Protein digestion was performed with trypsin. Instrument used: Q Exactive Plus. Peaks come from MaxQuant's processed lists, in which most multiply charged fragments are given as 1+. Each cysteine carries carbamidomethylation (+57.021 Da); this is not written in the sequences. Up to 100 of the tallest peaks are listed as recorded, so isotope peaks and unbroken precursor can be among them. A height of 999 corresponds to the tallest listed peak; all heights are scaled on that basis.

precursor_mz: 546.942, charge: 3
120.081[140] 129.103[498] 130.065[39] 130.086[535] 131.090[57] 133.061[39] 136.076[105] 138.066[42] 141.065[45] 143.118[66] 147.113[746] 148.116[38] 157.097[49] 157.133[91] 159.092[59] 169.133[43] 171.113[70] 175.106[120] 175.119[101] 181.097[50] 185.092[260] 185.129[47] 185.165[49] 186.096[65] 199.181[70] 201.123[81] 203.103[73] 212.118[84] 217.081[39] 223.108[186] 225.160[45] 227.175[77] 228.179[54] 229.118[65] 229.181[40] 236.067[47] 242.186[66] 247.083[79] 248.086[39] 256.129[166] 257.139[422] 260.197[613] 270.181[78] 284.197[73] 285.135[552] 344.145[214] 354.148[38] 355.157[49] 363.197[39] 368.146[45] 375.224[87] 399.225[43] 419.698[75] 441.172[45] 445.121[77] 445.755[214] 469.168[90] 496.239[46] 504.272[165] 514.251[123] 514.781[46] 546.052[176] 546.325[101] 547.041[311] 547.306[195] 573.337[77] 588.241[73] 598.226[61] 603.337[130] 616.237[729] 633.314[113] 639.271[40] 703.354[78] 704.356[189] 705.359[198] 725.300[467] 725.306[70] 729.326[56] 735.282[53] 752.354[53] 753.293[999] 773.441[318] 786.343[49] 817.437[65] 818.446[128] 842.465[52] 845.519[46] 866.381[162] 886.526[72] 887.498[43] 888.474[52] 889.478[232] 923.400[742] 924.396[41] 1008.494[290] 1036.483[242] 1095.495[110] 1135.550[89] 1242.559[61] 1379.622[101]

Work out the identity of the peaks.
147.113: y1, 260.197: y2, 375.224: y3, 504.272: y4, 603.337: y5, 773.441: y7, 886.526: y8, 285.135: b2, 616.237: b5, 753.293: b6, 866.381: b7, 923.400: b8, 1036.483: b9, 1135.550: b10, 1379.622: b12, 129.103: y1-18, 130.086: y1-17, 242.186: y2-18, 598.226: b5-18, 735.282: b6-18, 368.146: b6-18^2+, 257.139: a2, 588.241: a5, 725.300: a6, 1008.494: a9, 143.118: internal LG-28, 171.113: internal LG, 201.123: internal VE-28, 217.081: internal SE, 229.118: internal VE, 270.181: internal GIV, 284.197: internal LGI, 344.145: internal VED, 399.225: internal GIVE, 469.168: internal SEDH, 120.081: immonium F, 131.090: y1-17 isotope, 148.116: y1 isotope, 924.396: b8 isotope

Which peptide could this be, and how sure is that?
HFSEDHLGIVEDIK
Posterior probability: 0.99